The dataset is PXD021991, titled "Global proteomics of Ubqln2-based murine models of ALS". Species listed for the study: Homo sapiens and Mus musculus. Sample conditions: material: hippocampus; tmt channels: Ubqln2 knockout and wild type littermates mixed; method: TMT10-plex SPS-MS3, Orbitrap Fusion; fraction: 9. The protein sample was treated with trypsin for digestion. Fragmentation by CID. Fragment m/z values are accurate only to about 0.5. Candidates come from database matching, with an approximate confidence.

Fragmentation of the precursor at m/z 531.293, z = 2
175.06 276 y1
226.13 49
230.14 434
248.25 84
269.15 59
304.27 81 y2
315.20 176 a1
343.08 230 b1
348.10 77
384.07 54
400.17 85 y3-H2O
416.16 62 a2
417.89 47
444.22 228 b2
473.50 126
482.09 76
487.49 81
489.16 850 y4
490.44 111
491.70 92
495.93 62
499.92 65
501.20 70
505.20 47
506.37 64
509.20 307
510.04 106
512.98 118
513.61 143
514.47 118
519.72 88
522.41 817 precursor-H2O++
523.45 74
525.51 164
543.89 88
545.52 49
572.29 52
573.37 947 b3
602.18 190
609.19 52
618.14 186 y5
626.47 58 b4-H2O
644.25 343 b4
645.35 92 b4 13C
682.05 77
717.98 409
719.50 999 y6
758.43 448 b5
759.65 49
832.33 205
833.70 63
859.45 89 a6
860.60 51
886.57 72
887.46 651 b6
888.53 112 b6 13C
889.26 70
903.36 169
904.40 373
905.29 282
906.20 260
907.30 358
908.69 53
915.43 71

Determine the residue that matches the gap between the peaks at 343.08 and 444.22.
The step is 101.14; threonine (T) has residue mass 101.05 and matches it.

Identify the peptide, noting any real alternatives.
  (+229.16)-LTEANER - 98%

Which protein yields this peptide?
Gem-associated protein 5 (Gemin5, Q8BX17, Mus musculus), residues 1432 to 1438.

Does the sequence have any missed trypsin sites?
No missed cleavages.

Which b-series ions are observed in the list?
b1, b2, b3, b4, b5 and b6.

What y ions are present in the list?
y1, y2, y4, y5 and y6.